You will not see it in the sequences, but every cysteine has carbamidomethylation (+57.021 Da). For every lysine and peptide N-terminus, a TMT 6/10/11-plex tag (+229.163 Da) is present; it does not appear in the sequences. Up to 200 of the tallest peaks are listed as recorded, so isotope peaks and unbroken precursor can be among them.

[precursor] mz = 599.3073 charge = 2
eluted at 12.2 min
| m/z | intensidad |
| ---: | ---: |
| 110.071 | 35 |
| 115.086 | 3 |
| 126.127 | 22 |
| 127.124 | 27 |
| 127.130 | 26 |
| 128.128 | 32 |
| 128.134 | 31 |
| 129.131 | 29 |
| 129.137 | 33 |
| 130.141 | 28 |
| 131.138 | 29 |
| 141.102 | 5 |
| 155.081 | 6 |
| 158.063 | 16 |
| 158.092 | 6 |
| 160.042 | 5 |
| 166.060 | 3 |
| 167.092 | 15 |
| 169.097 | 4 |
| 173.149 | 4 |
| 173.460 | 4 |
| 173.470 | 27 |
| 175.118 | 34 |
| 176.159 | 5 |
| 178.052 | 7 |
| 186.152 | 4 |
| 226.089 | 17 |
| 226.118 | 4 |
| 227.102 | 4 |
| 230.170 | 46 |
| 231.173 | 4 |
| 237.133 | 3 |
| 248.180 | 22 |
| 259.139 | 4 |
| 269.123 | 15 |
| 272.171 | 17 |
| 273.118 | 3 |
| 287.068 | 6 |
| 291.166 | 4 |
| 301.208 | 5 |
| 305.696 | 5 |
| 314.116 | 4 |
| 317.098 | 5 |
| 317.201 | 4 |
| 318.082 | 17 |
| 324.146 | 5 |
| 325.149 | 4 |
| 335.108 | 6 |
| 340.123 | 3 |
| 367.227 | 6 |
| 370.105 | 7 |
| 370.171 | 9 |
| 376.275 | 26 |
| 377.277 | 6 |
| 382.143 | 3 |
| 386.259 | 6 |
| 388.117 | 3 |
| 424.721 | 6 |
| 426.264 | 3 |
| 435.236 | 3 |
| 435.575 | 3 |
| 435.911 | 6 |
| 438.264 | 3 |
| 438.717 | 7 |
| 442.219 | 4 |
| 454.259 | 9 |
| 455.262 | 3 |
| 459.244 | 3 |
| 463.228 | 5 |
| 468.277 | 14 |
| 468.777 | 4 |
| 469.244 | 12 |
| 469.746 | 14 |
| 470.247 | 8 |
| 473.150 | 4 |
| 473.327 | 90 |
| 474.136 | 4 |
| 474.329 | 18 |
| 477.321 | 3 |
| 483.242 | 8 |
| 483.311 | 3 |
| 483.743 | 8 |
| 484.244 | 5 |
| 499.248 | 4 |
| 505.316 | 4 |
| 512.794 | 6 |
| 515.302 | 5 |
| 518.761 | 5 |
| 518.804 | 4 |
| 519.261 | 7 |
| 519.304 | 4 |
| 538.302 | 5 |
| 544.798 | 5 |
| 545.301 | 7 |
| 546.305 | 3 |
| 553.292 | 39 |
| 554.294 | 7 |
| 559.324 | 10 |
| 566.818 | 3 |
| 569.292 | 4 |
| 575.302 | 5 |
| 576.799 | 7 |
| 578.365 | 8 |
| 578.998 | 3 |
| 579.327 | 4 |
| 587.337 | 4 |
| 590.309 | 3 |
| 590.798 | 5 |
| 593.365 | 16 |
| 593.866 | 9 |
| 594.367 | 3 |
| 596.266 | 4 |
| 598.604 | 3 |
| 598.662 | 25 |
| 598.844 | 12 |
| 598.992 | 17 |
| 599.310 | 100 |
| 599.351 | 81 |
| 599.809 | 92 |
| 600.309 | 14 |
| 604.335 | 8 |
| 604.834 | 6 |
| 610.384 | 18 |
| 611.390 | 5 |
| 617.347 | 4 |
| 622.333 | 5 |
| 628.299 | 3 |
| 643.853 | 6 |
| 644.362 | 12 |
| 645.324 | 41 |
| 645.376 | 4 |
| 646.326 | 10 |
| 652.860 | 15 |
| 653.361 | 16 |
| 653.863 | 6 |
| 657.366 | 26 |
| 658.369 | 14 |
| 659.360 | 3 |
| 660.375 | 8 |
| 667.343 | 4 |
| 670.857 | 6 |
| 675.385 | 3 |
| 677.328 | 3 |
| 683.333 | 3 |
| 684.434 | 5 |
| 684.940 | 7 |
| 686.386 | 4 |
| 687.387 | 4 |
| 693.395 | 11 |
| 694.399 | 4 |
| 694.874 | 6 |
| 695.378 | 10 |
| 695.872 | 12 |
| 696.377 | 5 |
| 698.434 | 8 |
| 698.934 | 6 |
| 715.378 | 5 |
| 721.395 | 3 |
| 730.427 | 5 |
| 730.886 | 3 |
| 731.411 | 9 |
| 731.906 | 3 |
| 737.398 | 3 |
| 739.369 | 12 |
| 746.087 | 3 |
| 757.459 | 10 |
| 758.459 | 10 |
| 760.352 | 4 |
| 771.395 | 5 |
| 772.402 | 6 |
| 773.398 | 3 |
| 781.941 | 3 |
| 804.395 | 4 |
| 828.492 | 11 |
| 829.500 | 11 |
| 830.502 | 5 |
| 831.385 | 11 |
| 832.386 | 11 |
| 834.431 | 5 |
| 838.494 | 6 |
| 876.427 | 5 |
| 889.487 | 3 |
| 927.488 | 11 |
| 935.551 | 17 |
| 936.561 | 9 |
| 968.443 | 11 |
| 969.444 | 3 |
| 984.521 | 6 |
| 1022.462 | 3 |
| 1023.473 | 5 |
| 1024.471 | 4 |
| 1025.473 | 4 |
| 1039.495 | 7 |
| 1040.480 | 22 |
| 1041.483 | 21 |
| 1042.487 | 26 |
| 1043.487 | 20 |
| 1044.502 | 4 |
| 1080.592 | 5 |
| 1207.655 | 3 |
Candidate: HADWHFR, probability 0.99
PTMs: only the fixed ones; Theoretical neutral mass: 1196.6042 Da; Precursor mass error: -3.5 ppm; Intensity explained: 35%; Backbone bonds with an ion: 6 of 6; Protein: Importin-95 (CTHT_0012280, G0S143); Residues: 382-388; Taxon: Chaetomium thermophilum; Precursor neutral mass: 1196.600 Da; Order not fixed by the main ion series: none
Labelled peaks:
m/z 175.118: y1 +R
m/z 459.244: y3 +HF
m/z 645.324: y4 +W
m/z 760.352: y5 +D
m/z 831.385: y6 +A
m/z 367.227: b1 +H
m/z 438.264: b2 +A
m/z 553.292: b3 +D
m/z 739.369: b4 +W
m/z 876.427: b5 +H
m/z 438.717: b5^2
m/z 158.092: y1-NH3
m/z 442.219: y3-NH3
m/z 628.299: y4-NH3
m/z 590.798: p-NH3^2
m/z 599.310: p^2
m/z 110.071: imm(H)
m/z 230.170: intact tag
m/z 126.127: tag reporter
m/z 127.124: tag reporter
m/z 127.130: tag reporter
m/z 128.128: tag reporter
m/z 128.134: tag reporter
m/z 129.131: tag reporter
m/z 129.137: tag reporter
m/z 130.141: tag reporter
m/z 131.138: tag reporter
m/z 231.173: intact tag isotope
m/z 554.294: b3 isotope
m/z 599.809: p^2 isotope
m/z 600.309: p^2 2nd isotope
m/z 646.326: y4 isotope
m/z 832.386: y6 isotope

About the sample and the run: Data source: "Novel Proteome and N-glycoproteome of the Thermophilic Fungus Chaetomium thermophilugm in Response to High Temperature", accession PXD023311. The origin of the sample is Thermochaetoides thermophila. Recorded for this sample: strain: CGMCC 3.17990; material: mycelium; medium: CCM medium; time: 3 days growth; temperature: 30, 50 and 55 °C mixed in one TMT set; fraction: 8. enzyme=trypsin. MS/MS on Q Exactive Plus, fragmentation by HCD.